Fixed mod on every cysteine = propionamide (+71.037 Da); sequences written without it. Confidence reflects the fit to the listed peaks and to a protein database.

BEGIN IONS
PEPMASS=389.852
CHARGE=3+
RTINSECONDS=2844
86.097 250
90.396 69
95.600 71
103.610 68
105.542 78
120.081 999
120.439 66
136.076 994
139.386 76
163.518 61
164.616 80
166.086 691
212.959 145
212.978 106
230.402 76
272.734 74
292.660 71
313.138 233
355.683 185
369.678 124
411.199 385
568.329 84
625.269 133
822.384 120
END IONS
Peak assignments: 166.09 y1 +F | 625.27 b5 | 313.14 b5²⁺ | 369.68 b6²⁺ +L | 822.38 b7-NH3 | 411.20 b7-H2O²⁺ | 86.10 L/I immonium | 120.08 F immonium | 136.08 Y immonium
Matches:
  SRHDELTYF: high
Elemental formula: C52H74N14O17; Calculated monoisotopic mass: 1166.5356 Da; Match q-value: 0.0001; Observed mass: 1166.534 Da

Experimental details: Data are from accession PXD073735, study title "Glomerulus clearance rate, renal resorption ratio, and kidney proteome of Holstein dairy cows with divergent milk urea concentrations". The origin of the sample is Bos taurus. For digestion, trypsin was used. The instrument was Q Exactive HF.